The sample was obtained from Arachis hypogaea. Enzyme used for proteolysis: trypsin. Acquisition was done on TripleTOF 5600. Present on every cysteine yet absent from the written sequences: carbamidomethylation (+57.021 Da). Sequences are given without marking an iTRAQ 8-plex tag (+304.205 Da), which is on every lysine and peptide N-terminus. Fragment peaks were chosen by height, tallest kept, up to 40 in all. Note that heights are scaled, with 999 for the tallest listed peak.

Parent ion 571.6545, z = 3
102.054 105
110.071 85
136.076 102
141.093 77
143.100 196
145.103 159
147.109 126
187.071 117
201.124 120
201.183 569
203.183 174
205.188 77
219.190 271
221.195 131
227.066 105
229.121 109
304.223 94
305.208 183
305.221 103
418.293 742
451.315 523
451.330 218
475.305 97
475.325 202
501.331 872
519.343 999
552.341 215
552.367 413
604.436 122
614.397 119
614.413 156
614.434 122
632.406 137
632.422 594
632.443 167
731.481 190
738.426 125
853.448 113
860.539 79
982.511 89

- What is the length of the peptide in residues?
  10 residues.

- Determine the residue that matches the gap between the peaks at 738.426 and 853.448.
  Observed difference: 115.022. Matching residue: aspartate (D). Residue mass: 115.027.

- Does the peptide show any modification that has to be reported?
  No.

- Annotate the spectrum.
  102.05: immonium E
187.07: int GE
305.21: whole tag
418.29: b1
451.32: y1
501.33: b2-H2O
519.34: b2
552.37: y2
604.44: a3
614.41: b3-H2O
632.42: b3
731.48: b4
738.43: y4
853.45: y5
860.54: b5
982.51: y6

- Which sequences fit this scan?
  LTIVEDGETK
Probability: 99%
Alternatives: nothing close

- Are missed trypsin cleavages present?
  The peptide contains none.

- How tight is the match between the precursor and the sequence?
  The calculated m/z is 571.6679, so the error is -23.4 ppm.